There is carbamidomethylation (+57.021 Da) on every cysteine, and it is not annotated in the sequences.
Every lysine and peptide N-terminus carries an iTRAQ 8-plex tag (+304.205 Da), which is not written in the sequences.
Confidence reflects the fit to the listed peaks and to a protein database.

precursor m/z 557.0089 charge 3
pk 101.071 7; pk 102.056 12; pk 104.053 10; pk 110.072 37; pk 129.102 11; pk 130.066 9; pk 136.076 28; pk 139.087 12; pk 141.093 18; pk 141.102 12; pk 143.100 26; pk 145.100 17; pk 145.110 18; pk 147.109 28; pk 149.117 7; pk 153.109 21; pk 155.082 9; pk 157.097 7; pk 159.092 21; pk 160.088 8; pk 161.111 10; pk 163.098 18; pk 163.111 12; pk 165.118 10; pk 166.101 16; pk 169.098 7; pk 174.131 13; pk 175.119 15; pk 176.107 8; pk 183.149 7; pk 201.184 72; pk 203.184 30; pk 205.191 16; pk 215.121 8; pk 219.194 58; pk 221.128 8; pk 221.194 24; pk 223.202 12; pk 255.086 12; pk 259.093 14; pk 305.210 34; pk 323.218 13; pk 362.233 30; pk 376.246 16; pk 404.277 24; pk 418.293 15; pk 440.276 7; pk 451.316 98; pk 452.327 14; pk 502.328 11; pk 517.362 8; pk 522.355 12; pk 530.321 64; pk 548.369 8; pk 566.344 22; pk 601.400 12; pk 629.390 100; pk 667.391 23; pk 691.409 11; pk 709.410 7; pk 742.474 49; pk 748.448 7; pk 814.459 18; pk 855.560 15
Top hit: GPAVLLFTDK, almost certain
Modifications: only the fixed ones | Chemical formula: C64[13C]14H129N17[15N]2O20 | Monoisotopic mass: 1668.0072 Da | Precursor mass error: -1.4 ppm | Bonds covered: 8 of 9
Fragment ions:
305.210  cleaved tag
362.233  b(1)
451.316  y(1)
502.328  a(3)
530.321  b(3)
566.344  y(2)
601.400  a(4)
629.390  b(4)
667.391  y(3)
742.474  b(5)
814.459  y(4)
855.560  b(6)

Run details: This one is from Prorocentrum donghaiense. Recorded for this sample: material: cells; medium: K medium in filtered seawater (30 psu); itraq mix: 19, 22, 25 and 28 °C, two biological replicates each. Protease: trypsin. Instrument: Q Exactive, HCD.